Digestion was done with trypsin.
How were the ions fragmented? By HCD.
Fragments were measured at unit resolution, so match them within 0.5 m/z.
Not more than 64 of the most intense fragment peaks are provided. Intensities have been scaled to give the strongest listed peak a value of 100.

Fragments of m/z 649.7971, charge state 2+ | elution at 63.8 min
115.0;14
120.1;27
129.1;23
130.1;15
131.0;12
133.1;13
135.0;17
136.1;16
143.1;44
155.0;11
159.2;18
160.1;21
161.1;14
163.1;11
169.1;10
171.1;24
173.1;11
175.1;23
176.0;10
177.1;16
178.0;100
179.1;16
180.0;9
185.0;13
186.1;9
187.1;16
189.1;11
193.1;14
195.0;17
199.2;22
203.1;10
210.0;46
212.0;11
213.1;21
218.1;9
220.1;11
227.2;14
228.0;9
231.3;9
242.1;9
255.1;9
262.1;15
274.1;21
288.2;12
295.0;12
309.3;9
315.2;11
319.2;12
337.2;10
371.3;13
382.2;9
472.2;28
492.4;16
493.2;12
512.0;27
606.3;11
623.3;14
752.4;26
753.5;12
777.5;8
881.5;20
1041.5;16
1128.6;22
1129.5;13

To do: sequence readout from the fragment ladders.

Precursor m/z 649.7971, charge 2+, neutral mass 1297.580 Da.

y ladder as read from the C-terminus, with water plus a proton (19.018) as the base:
y1 175.1: +156.1 = R
y2 288.2: +113.1 = L/I
y4 492.4: +204.2 = tentatively F + G, or G + M(+15.99), order unknown
y5 623.3: +130.9 = M
y6 752.4: +129.1 = E
y7 881.5: +129.1 = E
y8 1041.5: +160.0 = C(+57.02)
y9 1128.6: +87.1 = S
Last y ion to MH+: 170.0 = tentatively A + V, or G + L/I, order unknown

Putting the steps together: (170.0 Da)SC(+57.02)EEM(204.2 Da)LR. This is not a full sequence. L is written for L/I.

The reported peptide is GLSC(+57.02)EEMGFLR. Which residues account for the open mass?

170.0: GL, 170.106 by calculation
204.2: GF, 204.090 by calculation
Its calculated mass is 1297.579 Da, and the precursor gives 1297.580.

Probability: 99%
Labelled peaks:
  120.1 imm. F
  143.1 a2
  171.1 b2
  175.1 y1
  288.2 y2
  492.4 y4
  606.3 y5-NH3
  623.3 y5
  752.4 y6
  753.5 y6 isotope
  881.5 y7
  1041.5 y8
  1128.6 y9
  1129.5 y9 isotope